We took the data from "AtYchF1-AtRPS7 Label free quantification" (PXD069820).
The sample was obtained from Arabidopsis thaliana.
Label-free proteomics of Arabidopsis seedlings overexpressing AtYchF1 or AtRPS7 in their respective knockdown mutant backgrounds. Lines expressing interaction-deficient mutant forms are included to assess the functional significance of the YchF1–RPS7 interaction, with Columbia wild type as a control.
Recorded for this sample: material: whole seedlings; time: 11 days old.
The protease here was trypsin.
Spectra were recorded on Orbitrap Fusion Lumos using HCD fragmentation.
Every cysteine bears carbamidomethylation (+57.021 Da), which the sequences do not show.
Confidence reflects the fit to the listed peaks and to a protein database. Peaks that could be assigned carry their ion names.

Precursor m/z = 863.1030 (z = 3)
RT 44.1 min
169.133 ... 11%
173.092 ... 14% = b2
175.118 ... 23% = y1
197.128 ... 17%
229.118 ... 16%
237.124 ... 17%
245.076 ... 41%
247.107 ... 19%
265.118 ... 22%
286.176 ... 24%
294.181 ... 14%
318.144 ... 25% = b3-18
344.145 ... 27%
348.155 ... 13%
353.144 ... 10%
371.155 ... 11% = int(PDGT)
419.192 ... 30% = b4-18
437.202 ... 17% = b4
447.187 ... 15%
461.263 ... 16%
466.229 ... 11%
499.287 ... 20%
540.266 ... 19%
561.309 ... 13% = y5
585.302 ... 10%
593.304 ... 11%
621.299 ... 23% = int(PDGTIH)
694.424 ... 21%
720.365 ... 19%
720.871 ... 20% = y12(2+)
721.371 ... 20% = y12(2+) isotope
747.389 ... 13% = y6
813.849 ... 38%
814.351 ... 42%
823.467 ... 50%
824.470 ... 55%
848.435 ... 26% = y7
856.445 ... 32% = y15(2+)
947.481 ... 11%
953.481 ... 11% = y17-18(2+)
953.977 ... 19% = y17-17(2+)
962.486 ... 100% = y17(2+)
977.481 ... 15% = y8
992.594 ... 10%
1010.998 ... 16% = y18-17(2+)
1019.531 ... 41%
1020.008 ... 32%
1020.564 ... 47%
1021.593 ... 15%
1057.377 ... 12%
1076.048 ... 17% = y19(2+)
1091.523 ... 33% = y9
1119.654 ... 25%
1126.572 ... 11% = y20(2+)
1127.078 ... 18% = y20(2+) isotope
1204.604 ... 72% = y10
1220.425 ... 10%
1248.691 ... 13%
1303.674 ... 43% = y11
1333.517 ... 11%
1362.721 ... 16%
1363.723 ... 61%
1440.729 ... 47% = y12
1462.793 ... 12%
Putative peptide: ATYTLNPDGTIHVLNETWSNGKR
P(correct): 99%
Mods: none
Elemental formula: C113H175N33O37
Explained intensity: 43%
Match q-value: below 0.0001
Order taken from the database: A1-T2, L5-N6, P7-D8, G9-I11, S19-K22